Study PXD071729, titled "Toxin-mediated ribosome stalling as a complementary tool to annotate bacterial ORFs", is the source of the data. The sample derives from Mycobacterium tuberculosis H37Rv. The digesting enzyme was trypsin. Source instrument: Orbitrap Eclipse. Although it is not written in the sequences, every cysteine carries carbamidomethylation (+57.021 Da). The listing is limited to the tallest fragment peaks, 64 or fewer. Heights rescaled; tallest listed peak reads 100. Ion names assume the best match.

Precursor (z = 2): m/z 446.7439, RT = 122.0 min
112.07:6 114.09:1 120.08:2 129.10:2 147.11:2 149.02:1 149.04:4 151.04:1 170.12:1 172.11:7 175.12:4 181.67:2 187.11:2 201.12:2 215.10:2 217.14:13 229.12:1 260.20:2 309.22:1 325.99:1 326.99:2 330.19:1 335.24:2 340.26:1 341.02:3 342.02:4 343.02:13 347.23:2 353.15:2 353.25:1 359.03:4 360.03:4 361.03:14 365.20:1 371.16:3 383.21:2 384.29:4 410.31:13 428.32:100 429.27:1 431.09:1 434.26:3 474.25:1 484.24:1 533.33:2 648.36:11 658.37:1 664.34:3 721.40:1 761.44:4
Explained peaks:
mz,ion
147.11,y1
260.20,y2
347.23,y3
434.26,y4
533.33,y5
648.36,y6
761.44,y7
129.10,y1-H2O
217.14,a2
Top hit: MIDVSSIK (0.90)
Mods: none
Precursor error: -0.3 ppm
Backbone bonds with an ion: 7 of 7
From protein: Oligoribonuclease (orn, P9WIU1)
Position in protein: 129-136
Protein's organism: Mycobacterium tuberculosis
Residues the ladder does not order: none